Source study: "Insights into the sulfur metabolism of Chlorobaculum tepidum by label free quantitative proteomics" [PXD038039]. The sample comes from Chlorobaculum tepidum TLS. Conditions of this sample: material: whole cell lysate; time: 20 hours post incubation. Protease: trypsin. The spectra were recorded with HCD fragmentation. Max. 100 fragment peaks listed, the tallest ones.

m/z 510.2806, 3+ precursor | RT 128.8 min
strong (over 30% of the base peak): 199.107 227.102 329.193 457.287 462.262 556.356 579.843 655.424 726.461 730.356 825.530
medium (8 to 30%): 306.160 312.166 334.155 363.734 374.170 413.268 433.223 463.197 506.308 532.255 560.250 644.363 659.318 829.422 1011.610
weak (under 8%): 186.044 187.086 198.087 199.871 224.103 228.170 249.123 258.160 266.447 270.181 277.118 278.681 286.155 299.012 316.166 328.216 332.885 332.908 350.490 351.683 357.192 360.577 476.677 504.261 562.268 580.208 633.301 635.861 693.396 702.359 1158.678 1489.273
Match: GSPEFWVAVVKPGR
ID confidence: 0.99
Runners-up: none close
Modified residues: none
Error: +0.1 ppm
Explained intensity: 91%
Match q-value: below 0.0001
Precursor neutral mass: 1527.820 Da
Ion assignments: 329.193: y3 | 457.287: y4 | 556.356: y5 | 278.681: y5++ | 655.424: y6 | 328.216: y6++ | 726.461: y7 | 363.734: y7++ | 825.530: y8 | 413.268: y8++ | 1011.610: y9 | 506.308: y9++ | 1158.678: y10 | 579.843: y10++ | 644.363: y11++ | 462.262: y12+++ | 312.166: y3-NH3 | 224.103: b3-H2O | 199.107: int PE-CO | 227.102: int PE | 228.170: int VK | 249.123: int EF-CO | 258.160: int WV-CO | 270.181: int VAV | 277.118: int EF | 286.155: int WV | 306.160: int FW-CO | 334.155: int FW | 357.192: int WVA | 374.170: int PEF | 433.223: int FWV | 463.197: int EFW | 504.261: int FWVA | 560.250: int PEFW | 562.268: int EFWV | 659.318: int PEFWV | 730.356: int PEFWVA